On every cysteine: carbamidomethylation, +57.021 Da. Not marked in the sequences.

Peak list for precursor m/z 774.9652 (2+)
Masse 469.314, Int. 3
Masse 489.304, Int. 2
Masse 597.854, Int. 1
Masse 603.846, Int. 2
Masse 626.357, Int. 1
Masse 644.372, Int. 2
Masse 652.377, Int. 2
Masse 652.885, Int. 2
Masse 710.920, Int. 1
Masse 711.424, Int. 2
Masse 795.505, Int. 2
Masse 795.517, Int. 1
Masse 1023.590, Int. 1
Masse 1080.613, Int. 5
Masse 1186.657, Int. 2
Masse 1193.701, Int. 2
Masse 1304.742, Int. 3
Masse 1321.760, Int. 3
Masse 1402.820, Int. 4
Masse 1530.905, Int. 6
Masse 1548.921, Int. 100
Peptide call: KVQLGGLVQHGSVVK
Reliability: near certain, 99%
Formula: C69H121N21O19
Theoretical neutral mass: 1547.9148 Da
Matched intensity: 91%
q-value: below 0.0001
Taxon: Caulobacter vibrioides
Stretches of unproven order: G6-V8, G11-V13
Peak assignments:
mz,ion
469.314,b4
489.304,y5
626.357,y6
652.377,b13++
652.885,b13++ isotope
710.920,y14++
795.505,b8
1023.590,y10
1080.613,y11
1186.657,b12-H2O
1193.701,y12
1304.742,y13-NH3
1321.760,y13
1402.820,b14
1548.921,prec

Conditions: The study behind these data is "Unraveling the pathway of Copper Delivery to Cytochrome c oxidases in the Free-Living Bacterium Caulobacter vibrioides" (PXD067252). Source species: Caulobacter vibrioides NA1000. Sample details: strain: NA1000; material: whole cells. Protease for the digest: trypsin. The data come from timsTOF Pro.